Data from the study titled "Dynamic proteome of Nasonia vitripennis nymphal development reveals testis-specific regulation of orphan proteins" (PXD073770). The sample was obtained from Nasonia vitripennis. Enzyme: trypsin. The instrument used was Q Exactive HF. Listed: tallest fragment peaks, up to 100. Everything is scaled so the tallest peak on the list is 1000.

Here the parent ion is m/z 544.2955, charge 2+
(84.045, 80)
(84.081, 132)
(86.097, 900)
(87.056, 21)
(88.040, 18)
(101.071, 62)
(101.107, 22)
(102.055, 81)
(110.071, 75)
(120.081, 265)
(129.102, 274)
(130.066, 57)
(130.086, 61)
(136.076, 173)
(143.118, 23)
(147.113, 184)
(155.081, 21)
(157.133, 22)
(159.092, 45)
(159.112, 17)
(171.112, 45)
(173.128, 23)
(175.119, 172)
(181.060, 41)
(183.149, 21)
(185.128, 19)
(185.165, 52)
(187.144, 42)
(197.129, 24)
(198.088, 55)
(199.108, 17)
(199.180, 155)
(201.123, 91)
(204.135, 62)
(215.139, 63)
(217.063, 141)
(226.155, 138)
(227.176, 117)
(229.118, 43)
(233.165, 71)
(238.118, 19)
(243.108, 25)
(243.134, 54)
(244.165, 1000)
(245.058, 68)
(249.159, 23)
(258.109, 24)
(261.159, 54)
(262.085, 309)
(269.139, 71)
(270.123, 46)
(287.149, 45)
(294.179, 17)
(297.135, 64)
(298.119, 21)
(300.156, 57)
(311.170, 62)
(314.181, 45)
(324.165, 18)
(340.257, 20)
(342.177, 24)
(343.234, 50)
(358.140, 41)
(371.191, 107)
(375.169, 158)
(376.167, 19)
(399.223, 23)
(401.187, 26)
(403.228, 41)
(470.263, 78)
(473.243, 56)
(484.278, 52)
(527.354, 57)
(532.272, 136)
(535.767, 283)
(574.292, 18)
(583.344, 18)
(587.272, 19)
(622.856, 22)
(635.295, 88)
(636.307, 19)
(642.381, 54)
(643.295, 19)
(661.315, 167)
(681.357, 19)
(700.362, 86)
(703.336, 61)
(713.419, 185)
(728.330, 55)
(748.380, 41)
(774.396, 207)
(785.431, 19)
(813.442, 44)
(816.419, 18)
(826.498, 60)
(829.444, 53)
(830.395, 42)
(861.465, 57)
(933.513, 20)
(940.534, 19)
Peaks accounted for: 147.113 = y1 +K, 244.165 = y2 +P, 343.234 = y3 +V, 527.354 = y5 +AL, 642.381 = y6 +D, 713.419 = y7 +A, 826.498 = y8 +L, 262.085 = b2 +M[Oxidation]N, 375.169 = b3 +L, 129.102 = y1-H2O, 130.086 = y1-NH3, 226.155 = y2-H2O, 198.088 = b2-CH4SO, 245.058 = b2-NH3, 311.170 = b3-CH4SO, 358.140 = b3-NH3, 681.357 = b7-CH4SO, 728.330 = b7-NH3, 258.109 = ADA internal, 300.156 = LAD internal, 371.191 = LADA internal, 399.223 = DALV internal, 84.081 = imm(K-NH3), 86.097 = imm(L/I), 87.056 = imm(N), 88.040 = imm(D), 101.107 = imm(K)
ID: M[Oxidation]NLADALVPK, confident
Molecular formula: C47H82N12O15S; Precursor mass error: +1.9 ppm; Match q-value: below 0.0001; Observed mass: 1086.576 Da
Likely also present: DRSVEILLETPNSR (3+), giving 175.119 = y1, 473.243 = y4, 574.292 = y5, 700.362 = b6, 703.336 = y6, 813.442 = b7, 816.419 = y7